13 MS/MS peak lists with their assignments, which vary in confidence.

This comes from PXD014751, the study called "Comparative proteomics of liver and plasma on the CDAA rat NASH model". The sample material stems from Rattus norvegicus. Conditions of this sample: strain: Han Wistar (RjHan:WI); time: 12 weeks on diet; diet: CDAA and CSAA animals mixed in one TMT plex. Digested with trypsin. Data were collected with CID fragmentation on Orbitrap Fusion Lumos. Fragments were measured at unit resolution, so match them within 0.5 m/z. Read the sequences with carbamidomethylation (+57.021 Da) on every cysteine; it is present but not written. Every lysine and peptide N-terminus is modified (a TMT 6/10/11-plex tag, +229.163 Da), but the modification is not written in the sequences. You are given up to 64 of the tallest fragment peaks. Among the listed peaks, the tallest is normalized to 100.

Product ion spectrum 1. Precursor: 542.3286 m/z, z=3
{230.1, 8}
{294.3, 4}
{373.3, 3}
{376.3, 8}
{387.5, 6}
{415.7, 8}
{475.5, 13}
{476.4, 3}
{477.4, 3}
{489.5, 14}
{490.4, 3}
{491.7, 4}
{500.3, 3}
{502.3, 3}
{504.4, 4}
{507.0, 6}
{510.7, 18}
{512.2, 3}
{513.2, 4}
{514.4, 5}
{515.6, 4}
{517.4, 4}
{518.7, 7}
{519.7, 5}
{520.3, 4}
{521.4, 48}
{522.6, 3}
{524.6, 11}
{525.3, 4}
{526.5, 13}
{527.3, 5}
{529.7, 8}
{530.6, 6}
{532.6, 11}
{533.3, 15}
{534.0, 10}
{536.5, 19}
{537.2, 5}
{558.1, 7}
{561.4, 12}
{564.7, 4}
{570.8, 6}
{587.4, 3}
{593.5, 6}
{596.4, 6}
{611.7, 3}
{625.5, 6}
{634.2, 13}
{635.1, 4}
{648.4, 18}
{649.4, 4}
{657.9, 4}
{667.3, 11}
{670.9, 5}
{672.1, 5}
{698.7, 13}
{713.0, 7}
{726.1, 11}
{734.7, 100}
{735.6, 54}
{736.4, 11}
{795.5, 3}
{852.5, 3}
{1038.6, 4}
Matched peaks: y1 376.3; b4++ 489.5; y2 504.4; y7-H2O++ 510.7; b5++ 532.6; parent-H2O+++ 536.5; y3 or b6++ 561.4; b1 587.4; b7++ 625.5; y4 648.4; y4 M+1 649.4; y5 795.5; y6 852.5; y7 1038.6
Putative IDs: {"KWGFSGQK": "99%"}
PTMs: only the fixed ones
Observed mass: 1623.964 Da

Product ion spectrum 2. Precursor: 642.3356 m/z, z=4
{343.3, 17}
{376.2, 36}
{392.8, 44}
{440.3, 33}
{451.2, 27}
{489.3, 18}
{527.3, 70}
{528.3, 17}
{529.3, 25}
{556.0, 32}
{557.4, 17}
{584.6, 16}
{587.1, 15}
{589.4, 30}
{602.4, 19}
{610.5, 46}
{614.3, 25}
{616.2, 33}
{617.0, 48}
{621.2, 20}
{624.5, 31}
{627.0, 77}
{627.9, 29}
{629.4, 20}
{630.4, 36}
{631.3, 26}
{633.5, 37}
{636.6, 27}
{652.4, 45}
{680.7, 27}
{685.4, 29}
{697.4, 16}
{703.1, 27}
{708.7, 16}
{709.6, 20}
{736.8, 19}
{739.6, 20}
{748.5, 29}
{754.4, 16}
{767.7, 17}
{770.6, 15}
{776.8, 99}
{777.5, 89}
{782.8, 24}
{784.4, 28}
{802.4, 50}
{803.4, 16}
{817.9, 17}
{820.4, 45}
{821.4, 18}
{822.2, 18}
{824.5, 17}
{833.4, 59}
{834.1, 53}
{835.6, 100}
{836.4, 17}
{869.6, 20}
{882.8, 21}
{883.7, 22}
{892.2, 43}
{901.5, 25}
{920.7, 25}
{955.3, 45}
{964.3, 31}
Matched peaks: y4 440.3; y5 527.3; y5 M+1 528.3; y18+++ 589.4; b4 616.2; b5-H2O 685.4; y15++ 748.5; y16++ 776.8; y8 784.4; b6 802.4; b6 M+1 803.4; y17++ 833.4; b15++ 835.6; b16++ 892.2; b7 901.5; b17++ 920.7; b18++ 964.3
Putative IDs: {"N(deam)GTISVVLGGDHSMAIGSISGHAR": "95%"}
PTMs: deamidation on N1
Organism: Rattus norvegicus
Observed mass: 2565.313 Da

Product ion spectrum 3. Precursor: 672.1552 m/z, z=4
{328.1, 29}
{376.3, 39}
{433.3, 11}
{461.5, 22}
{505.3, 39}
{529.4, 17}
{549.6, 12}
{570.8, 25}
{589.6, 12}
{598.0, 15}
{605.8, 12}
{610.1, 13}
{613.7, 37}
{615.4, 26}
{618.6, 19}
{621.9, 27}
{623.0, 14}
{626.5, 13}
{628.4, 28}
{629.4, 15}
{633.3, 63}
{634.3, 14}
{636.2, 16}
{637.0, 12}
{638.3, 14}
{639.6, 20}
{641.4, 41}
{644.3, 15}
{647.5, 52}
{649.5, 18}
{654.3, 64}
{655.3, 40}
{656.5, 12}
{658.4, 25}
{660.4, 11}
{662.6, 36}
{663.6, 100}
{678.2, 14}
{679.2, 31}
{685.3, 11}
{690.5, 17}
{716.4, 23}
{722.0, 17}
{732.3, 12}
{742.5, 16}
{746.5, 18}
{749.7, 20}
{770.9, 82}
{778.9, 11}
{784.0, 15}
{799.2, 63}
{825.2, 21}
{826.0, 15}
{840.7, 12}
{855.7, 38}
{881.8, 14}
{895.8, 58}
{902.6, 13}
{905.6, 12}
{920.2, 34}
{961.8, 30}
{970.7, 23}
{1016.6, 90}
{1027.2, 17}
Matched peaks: y1 376.3; y2 505.3; y3-H2O 615.4; y3 633.3; y3 M+1 634.3; a2 658.4; b8++ 663.6; y4 746.5; b10++ 749.7; b11++ 799.2; b12++ 855.7; b13++ 920.2; b14-H2O++ 961.8; b14++ 970.7; b15++ 1027.2
Putative IDs: {"KVQLLLN(deam)GGDVLETLQEK": "95%"}
PTMs: deamidation on N7
Organism: Rattus norvegicus
Observed mass: 2684.592 Da

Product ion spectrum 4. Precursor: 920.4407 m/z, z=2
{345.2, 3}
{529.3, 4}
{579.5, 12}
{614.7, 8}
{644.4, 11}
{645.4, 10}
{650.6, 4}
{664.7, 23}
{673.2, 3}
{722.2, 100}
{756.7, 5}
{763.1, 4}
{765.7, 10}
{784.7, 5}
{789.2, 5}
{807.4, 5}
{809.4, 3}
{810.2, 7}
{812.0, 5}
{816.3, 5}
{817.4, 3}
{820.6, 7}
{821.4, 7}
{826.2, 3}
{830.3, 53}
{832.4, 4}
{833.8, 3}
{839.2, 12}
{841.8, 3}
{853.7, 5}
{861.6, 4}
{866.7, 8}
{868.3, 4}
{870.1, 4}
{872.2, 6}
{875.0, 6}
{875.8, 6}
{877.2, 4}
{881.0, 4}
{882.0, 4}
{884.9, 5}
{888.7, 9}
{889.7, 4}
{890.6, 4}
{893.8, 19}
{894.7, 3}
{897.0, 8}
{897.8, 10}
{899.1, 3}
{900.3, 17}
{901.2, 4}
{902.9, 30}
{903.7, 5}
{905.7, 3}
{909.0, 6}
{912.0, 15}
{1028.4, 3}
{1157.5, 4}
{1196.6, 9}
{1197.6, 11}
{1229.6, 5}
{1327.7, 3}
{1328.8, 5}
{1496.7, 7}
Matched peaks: b1 345.2; b3 529.3; b8++ 579.5; b9++ 614.7; b4 644.4; b10++ 664.7; b11++ 722.2; b12++ 765.7; b13++ 830.3; b7 1028.4; b8 1157.5; y10 1196.6; b10 1327.7
Putative IDs: {"DAIDREVEAVDSEY": "99%"}
PTMs: only the fixed ones
Organism: Rattus norvegicus
Observed mass: 1838.867 Da

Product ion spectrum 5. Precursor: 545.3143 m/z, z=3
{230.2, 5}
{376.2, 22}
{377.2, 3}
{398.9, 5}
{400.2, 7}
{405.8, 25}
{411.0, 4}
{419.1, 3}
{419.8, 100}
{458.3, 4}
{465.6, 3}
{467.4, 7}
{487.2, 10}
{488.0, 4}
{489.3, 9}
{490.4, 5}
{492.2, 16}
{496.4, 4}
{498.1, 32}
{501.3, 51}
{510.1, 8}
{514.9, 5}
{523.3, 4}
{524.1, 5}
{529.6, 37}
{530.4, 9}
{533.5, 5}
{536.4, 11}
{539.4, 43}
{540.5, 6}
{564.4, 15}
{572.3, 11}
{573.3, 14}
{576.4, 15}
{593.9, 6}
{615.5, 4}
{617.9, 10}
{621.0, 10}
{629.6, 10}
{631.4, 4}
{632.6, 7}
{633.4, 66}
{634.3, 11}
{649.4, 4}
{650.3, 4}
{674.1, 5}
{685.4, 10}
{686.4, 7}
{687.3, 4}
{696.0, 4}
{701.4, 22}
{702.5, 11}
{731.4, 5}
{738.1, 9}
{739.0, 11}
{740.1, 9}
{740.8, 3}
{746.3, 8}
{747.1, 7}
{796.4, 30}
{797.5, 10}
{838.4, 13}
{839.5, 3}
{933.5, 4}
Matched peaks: y1 376.2; y1 M+1 377.2; y5++ 398.9; b5++ 419.8; y6++ 467.4; y2 489.3; b6-H2O++ 492.2; b6++ 501.3; b7++ 529.6; parent-H2O+++ 539.4; b8-H2O++ 564.4; b3 572.3; b8++ 573.3; y3 576.4; b9-H2O++ 621.0; y4 633.4; y4 M+1 634.3; b4 701.4; b4 M+1 702.5; y5 796.4; y5 M+1 797.5; b5 838.4; b5 M+1 839.5; y6 933.5
Putative IDs: {"TLQEHYGSLK": "99%"}
PTMs: only the fixed ones
Organism: Rattus norvegicus
Observed mass: 1632.921 Da

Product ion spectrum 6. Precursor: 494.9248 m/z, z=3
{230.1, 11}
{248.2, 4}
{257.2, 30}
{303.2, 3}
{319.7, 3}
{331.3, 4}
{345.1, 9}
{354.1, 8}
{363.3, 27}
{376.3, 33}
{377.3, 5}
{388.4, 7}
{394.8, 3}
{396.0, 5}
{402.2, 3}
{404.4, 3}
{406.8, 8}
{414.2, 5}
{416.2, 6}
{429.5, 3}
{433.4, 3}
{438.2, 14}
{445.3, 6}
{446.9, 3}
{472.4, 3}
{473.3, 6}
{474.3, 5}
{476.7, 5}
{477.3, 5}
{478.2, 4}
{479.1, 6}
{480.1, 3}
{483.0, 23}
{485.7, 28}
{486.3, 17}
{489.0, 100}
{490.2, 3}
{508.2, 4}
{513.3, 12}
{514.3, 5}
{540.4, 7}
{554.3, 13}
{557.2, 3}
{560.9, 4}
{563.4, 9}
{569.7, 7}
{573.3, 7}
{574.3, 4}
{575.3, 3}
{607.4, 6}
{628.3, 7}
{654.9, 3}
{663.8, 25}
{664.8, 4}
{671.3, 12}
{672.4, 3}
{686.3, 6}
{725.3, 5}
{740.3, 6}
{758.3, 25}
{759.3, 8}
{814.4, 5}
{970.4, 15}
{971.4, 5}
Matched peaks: y2++ 257.2; b1 345.1; y4++ 363.3; y1 376.3; y1 M+1 377.3; y5++ 406.8; b6++ 485.7; parent-H2O+++ 489.0; b2 508.2; y2 513.3; y2 M+1 514.3; b7++ 554.3; y7++ 569.7; y3 628.3; b3 671.3; b3 M+1 672.4; y4 725.3; b4-H2O 740.3; b4 758.3; b4 M+1 759.3; b6 970.4; b6 M+1 971.4
Putative IDs: {"DYYSPDHK": "99%"}
PTMs: only the fixed ones
Observed mass: 1481.753 Da

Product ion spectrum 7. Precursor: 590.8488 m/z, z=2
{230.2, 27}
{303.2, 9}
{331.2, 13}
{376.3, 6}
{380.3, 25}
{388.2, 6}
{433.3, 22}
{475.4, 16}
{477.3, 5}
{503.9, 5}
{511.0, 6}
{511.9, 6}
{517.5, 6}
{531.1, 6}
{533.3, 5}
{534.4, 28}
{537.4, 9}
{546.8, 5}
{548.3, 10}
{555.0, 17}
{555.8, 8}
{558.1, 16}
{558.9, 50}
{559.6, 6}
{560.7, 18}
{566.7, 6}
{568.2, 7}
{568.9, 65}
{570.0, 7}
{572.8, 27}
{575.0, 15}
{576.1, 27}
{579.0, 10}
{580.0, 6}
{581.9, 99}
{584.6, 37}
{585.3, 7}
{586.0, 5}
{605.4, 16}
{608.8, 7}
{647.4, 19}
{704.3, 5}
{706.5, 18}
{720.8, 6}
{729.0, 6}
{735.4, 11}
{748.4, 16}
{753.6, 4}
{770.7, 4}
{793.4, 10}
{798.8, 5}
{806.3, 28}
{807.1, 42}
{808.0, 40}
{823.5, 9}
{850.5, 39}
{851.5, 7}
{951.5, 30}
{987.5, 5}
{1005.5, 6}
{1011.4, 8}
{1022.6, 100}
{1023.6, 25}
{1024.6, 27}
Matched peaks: a1 303.2; b1 331.2; y1 376.3; b2 388.2; y2 433.3; b3 475.4; y3 534.4; a4 548.3; parent-H2O++ 581.9; y4 605.4; b5 647.4; y5 706.5; b6 748.4; y6 793.4; y7 850.5; y7 M+1 851.5
Putative IDs: {"TGSTATGK": "99%"}
PTMs: only the fixed ones
Organism: Rattus norvegicus
Observed mass: 1179.683 Da

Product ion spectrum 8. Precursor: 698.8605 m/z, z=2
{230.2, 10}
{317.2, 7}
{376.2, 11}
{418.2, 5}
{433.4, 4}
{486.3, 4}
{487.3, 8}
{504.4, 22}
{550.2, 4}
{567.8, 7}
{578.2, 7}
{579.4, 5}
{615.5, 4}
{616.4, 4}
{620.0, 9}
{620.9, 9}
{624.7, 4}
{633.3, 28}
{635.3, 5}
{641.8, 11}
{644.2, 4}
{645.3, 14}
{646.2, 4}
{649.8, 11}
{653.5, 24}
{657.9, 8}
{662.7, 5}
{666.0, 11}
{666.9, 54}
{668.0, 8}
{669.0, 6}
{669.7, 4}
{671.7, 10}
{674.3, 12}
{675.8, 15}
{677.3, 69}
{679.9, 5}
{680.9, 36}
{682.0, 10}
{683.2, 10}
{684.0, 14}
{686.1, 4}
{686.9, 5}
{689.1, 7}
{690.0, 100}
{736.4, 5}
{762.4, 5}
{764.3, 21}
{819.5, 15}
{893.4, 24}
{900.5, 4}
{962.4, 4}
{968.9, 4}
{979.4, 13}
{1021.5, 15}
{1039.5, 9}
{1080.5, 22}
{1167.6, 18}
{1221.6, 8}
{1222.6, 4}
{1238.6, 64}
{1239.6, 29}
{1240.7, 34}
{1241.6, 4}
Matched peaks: b1 317.2; y1 376.2; b2 418.2; y2-H2O 486.3; y2-NH3 487.3; y2 504.4; a3 550.2; b3 578.2; y3-H2O 615.5; y3-NH3 616.4; y3 633.3; b4 635.3; parent-H2O++ 690.0; a5 736.4; y4 762.4; b5 764.3; y5 819.5; b6 893.4; y6-NH3 962.4; y6 979.4; b7 1021.5; y7 1080.5
Putative IDs: {"STCGEEQK": "99%"}
PTMs: only the fixed ones
Organism: Rattus norvegicus
Observed mass: 1395.706 Da

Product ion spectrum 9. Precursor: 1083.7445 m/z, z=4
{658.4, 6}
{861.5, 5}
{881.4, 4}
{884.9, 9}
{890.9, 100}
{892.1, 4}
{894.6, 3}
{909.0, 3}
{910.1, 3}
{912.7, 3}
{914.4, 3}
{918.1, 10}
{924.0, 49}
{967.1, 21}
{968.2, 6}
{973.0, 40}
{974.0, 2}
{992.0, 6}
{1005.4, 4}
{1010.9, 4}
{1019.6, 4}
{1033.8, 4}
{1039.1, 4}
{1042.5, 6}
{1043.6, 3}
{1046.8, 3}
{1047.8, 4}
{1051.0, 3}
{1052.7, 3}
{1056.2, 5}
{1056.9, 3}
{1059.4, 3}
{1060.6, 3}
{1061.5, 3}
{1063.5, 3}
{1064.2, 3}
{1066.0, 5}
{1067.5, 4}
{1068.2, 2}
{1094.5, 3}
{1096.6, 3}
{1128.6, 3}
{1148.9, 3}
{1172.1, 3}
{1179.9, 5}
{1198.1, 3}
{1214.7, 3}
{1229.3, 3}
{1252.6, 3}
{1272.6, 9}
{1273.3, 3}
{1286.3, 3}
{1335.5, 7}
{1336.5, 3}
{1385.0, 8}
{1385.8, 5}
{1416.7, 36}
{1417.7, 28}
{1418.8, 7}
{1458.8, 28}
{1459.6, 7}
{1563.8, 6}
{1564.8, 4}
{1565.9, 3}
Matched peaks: b4 658.4; y11 1094.5; b9 1214.7; b20++ 1286.3; b22++ 1385.0; y14 1416.7; y14 M+1 1417.7; b23++ 1458.8; y15 1563.8; y15 M+1 1564.8
Putative IDs: {"ESLVPGCELPLHQEN(deam)SEM(ox)CNVVFPPQPESGNSGGGWF": "30%", "ESLVPGCELPLHQENSEM(ox)CNVVFPPQPESGNSGGGWF selected as M+1": "25%", "ESLVPGCELPLHQENSEM(ox)CN(deam)VVFPPQPESGNSGGGWF": "20%"}
Observed mass: 4330.949 Da

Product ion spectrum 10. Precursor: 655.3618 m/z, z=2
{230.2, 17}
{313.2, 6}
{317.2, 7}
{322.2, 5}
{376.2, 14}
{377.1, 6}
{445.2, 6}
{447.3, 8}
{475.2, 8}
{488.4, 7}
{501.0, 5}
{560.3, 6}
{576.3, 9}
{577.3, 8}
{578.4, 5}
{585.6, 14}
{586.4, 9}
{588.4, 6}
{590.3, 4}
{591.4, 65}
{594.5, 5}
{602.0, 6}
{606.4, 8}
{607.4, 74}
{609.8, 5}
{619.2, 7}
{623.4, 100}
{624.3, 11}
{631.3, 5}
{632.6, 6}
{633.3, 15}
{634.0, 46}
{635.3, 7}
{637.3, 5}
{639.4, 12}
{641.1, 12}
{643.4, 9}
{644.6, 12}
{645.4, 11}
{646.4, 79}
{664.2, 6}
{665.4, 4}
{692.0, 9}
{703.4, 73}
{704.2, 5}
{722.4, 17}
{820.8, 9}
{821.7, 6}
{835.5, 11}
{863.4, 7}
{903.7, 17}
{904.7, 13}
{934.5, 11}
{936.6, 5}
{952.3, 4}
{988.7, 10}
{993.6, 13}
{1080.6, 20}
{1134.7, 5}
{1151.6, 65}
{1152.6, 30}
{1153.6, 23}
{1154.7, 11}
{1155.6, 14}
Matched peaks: b1 317.2; y1 376.2; b3 475.2; b4 588.4; y3-NH3 590.3; y3 607.4; parent-H2O++ 646.4; b5 703.4; b5 M+1 704.2; y4 722.4; y5 835.5; b6 863.4; b7 934.5; y6 936.6; y7 993.6
Putative IDs: {"SGTLDCAK": "99%"}
PTMs: only the fixed ones
Organism: Rattus norvegicus
Observed mass: 1308.709 Da

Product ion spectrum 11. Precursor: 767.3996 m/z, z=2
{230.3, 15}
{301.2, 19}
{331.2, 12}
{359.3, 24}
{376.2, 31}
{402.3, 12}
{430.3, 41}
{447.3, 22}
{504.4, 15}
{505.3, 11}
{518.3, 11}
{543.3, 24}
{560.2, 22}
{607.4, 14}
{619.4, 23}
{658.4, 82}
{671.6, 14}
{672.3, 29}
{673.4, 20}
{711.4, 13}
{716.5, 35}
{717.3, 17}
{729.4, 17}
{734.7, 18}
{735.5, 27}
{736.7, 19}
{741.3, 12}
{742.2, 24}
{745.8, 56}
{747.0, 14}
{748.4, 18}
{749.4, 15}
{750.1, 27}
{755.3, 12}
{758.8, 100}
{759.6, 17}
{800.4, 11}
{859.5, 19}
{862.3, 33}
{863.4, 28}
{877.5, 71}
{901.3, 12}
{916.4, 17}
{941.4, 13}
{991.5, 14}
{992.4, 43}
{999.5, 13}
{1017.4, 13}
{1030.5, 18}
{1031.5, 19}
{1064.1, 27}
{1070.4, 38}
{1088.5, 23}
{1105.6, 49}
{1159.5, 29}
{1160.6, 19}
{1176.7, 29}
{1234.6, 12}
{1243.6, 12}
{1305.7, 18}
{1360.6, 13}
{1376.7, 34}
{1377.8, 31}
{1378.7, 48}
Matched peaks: b1 301.2; a2 402.3; b2 430.3; y4 504.4; b3 543.3; b4 672.3; b5-H2O 711.4; b5 729.4; b6 800.4; y8 862.3; b7 901.3; y9 991.5; b8 1030.5; b9 1159.5; b9 M+1 1160.6
Putative IDs: {"AELEGATEETVR": "99%"}
PTMs: only the fixed ones
Organism: Rattus norvegicus
Observed mass: 1532.785 Da

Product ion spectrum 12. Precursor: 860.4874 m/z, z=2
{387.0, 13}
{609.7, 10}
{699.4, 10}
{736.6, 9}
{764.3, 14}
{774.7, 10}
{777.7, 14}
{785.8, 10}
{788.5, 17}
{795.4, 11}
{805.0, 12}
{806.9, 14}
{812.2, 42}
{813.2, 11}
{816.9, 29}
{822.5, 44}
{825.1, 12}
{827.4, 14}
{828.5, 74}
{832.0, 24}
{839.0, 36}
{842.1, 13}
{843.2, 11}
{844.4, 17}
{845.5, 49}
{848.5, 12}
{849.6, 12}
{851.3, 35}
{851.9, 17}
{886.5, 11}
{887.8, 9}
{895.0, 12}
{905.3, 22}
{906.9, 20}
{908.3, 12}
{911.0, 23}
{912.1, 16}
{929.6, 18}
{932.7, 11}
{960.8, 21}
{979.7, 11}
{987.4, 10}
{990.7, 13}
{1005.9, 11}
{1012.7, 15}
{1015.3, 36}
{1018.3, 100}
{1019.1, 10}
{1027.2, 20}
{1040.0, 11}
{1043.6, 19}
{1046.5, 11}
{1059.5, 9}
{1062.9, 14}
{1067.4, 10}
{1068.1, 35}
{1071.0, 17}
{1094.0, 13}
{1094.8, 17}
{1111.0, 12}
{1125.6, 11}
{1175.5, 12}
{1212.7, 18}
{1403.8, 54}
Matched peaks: y6 699.4; b5 795.4; y7 812.2; y7 M+1 813.2; parent-H2O++ 851.3; b6 908.3; y9 1012.7; y10 1175.5; y12 1403.8
Putative IDs: {"SPMYSIITPNVLR": "25%"}
Observed mass: 1718.960 Da

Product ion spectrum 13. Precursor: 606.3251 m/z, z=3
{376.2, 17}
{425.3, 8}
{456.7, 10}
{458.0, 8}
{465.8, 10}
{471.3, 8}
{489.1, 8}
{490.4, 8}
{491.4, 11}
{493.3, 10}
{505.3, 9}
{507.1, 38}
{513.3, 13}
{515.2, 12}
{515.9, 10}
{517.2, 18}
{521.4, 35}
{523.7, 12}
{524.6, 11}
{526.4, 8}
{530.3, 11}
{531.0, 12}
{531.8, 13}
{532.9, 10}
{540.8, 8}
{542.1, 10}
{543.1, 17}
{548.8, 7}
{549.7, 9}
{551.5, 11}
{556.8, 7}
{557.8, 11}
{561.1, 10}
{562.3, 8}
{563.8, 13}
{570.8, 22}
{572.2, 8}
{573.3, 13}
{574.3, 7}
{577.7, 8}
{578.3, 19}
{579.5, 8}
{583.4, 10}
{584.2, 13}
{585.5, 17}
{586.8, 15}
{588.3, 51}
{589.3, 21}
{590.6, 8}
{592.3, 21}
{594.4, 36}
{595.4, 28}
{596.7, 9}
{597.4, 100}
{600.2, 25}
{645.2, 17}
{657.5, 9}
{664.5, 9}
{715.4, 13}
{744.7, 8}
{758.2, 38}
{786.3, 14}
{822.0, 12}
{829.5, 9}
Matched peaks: b7++ 465.8; b3 515.2; y4 517.2; b8-H2O++ 521.4; b8++ 530.3; b9-H2O++ 577.7; b4-H2O 584.2; b9++ 586.8; y5 645.2; b5 715.4; y6 758.2; b13++ 822.0; b6 829.5
Putative IDs: {"N(deam)LGSINTELQDVQR": "95%"}
PTMs: deamidation on N1
Organism: Rattus norvegicus
Observed mass: 1815.953 Da